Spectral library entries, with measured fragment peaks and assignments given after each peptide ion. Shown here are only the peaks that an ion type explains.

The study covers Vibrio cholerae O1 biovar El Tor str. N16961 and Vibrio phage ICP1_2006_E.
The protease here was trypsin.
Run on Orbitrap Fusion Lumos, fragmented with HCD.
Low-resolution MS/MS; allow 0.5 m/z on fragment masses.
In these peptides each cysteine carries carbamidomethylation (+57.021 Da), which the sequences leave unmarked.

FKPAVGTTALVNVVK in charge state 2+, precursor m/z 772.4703
pic 1269.72 / 0.052 "y13 13C"
pic 1268.70 / 0.099 "y13"
pic 1100.55 / 0.093 "y11"
pic 1002.48 / 0.061 "y10 13C"
pic 1001.46 / 0.208 "y10"
pic 843.37 / 0.062 "y8"
pic 742.36 / 0.058 "y7"
pic 671.28 / 0.111 "y6"
pic 558.21 / 0.100 "y5"
pic 543.17 / 0.065 "b5"
pic 525.21 / 0.084 "b5-H2O"
pic 459.20 / 0.162 "y4"
pic 426.21 / 0.139 "b4-H2O"
pic 327.04 / 0.069 "y3-H2O"
pic 276.13 / 0.066 "b2"
pic 246.07 / 0.085 "y2"
pic 147.08 / 0.066 "y1"
pic 129.08 / 1.000 "y1-H2O"
Est. probability: 0.99

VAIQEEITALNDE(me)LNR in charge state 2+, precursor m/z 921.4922
pic 1541.62 / 0.181 "y13-NH3"
pic 1431.49 / 0.265 "y12 13C"
pic 1430.45 / 0.648 "y12"
pic 1301.53 / 0.390 "y11"
pic 1172.47 / 0.456 "y10"
pic 1060.31 / 0.268 "y9 13C"
pic 1059.43 / 1.000 "y9"
pic 959.43 / 0.229 "y8 13C"
pic 958.34 / 0.553 "y8"
pic 887.41 / 0.337 "y7"
pic 774.29 / 0.274 "y6"
pic 545.21 / 0.661 "y4"
pic 528.20 / 0.227 "y4-NH3"
pic 402.11 / 0.212 "y3"
pic 175.16 / 0.369 "y1"
pic 171.05 / 0.282 "b2"
Est. probability: 0.85

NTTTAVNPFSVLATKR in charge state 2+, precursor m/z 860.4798
pic 1504.67 / 0.112 "y14"
pic 1403.62 / 0.211 "y13"
pic 1302.52 / 0.157 "y12"
pic 1232.58 / 0.258 "y11 13C"
pic 1231.50 / 0.362 "y11"
pic 1133.54 / 0.424 "y10 13C"
pic 1132.52 / 0.887 "y10"
pic 1115.52 / 0.164 "y10-NH3 or b11-NH3"
pic 1019.44 / 0.445 "y9 13C"
pic 1018.46 / 1.000 "y9"
pic 921.34 / 0.093 "y8"
pic 774.38 / 0.102 "y7"
pic 588.25 / 0.096 "y5 or b6"
pic 509.97 / 0.105 "y9++"
pic 471.03 / 0.163 "b5-H2O"
pic 400.11 / 0.114 "b4-H2O"
pic 298.99 / 0.121 "b3-H2O"
pic 216.06 / 0.265 "b2"
pic 188.01 / 0.131 "a2"
pic 175.00 / 0.159 "y1"
Est. probability: 0.99